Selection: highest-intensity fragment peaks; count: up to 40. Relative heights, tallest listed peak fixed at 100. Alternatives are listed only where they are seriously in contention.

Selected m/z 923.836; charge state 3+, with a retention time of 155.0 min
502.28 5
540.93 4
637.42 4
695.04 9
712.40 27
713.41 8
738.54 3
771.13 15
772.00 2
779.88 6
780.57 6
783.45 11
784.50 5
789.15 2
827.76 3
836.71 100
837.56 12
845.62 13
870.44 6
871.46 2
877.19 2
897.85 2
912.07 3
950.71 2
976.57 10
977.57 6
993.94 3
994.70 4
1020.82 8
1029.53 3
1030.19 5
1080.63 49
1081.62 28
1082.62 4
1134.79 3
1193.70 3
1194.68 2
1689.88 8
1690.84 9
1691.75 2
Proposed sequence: [TMT6plex]-FLFPELPEEGSTIPLSAPLPTER
Estimated confidence: high
Intensity explained: 83%; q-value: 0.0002; Organism: Homo sapiens; Measured neutral mass: 2768.486 Da; Order not fixed by the main ion series: F1-F3, P4-L6, P7-G10, P14-L15, P18-L19, P20-R23
Annotated peaks:
502.28	y4
712.40	y6
783.45	y7
870.44	y8
1080.63	y10
540.93	y10++
1193.70	y11
637.42	b3
976.57	b6
695.04	b10++
738.54	b11++
1689.88	b13
845.62	b13++
950.71	b15++
993.94	b16++
1029.53	b17++
1134.79	b19++
779.88	b12-H2O++
836.71	b13-H2O++
1020.82	b17-H2O++
713.41	y6 M+1
871.46	y8 M+1
977.57	b6 M+1
1081.62	y10 M+1
1194.68	y11 M+1
1690.84	b13 M+1

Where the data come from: Sample species: Homo sapiens. Sample details: fraction: 17. Digestion protease: trypsin. The mass spectrometer used was Orbitrap Fusion Lumos, with CID as the fragmentation method. Expect fragment mass errors of up to 0.5 m/z.